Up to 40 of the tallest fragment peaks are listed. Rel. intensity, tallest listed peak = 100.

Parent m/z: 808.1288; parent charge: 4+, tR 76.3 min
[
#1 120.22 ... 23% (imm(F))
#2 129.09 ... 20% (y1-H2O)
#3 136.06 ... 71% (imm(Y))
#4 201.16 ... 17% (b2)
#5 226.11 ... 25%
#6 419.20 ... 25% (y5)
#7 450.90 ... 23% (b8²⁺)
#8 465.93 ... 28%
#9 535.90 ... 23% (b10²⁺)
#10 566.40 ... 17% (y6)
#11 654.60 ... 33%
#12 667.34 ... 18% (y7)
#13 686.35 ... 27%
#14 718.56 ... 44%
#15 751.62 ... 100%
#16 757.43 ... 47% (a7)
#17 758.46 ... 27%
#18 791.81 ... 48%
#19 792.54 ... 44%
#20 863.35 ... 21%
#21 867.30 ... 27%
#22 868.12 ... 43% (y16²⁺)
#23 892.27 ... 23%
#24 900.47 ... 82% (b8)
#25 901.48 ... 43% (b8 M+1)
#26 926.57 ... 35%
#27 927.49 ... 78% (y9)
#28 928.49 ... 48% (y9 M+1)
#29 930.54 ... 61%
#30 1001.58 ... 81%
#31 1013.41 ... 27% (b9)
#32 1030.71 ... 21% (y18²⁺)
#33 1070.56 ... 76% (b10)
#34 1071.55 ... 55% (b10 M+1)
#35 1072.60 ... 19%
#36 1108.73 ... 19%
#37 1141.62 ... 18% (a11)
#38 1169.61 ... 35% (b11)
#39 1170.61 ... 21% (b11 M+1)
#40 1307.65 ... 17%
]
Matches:
  ISRVEAEDLGVYYCFQ[+0.9840]GSHFPYTFGGGTK | 0.55
  ISRVEAEDLGVYYCFQGSHFPYTFGGGTK with an M+1 precursor | 0.15
The extra dalton could be deamidation or an isotope peak.

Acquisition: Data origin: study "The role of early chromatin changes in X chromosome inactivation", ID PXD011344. The sample was obtained from Mus musculus. Sample conditions: strain: TX1072 female embryonic stem cell line or derived clone; material: embryonic stem cell nuclear extract; extract: anti-FLAG immunoprecipitation, on-bead digest. Protein digestion was performed with trypsin. Spectra were acquired by HCD fragmentation; the instrument was Orbitrap Fusion. The fragment scans are low resolution (about ±0.5 m/z).